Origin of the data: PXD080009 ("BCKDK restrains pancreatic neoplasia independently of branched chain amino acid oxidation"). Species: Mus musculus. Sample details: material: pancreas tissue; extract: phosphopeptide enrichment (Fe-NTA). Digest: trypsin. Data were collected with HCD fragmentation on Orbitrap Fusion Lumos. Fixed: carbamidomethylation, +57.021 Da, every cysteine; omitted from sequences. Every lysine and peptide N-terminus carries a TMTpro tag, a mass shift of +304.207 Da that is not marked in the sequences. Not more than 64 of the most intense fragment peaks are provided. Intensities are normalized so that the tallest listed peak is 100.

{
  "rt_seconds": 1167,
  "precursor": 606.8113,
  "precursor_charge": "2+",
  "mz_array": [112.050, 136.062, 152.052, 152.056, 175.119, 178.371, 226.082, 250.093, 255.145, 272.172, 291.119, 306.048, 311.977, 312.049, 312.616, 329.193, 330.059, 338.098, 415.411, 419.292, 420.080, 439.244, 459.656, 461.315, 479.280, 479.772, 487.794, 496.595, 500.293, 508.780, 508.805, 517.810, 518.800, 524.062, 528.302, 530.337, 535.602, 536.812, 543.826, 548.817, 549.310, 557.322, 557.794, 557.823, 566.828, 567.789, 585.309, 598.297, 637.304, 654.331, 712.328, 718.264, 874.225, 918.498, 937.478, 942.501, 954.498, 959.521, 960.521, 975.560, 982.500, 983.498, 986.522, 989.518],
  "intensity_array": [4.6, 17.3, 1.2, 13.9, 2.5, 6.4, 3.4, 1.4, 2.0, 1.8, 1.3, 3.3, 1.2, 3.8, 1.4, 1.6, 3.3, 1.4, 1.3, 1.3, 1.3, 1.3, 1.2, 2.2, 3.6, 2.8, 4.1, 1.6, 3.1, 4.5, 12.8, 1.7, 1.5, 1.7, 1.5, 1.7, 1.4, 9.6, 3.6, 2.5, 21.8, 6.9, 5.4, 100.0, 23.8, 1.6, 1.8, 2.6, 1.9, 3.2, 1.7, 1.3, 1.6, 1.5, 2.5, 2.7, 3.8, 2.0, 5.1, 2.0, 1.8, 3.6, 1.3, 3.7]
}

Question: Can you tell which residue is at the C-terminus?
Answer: That is arginine (R).

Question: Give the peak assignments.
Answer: 175.119 y1, 272.172 y2, 329.193 y3, 585.309 y5, 461.315 b1, 255.145 y2-NH3, 439.244 y4-H2O, 654.331 y6-H3PO4, 530.337 b2-H3PO4, 557.823 p-H3PO4²⁺, 598.297 p-NH3²⁺

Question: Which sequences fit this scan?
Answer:
  RS[Phospho]QQGPR [secure, 98%]

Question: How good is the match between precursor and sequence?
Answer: The calculated m/z comes out at 606.8121, for an error of -1.3 ppm.

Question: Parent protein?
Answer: Eukaryotic translation initiation factor 4 gamma 1 (Eif4g1, Q6NZJ6), residues 707 to 713.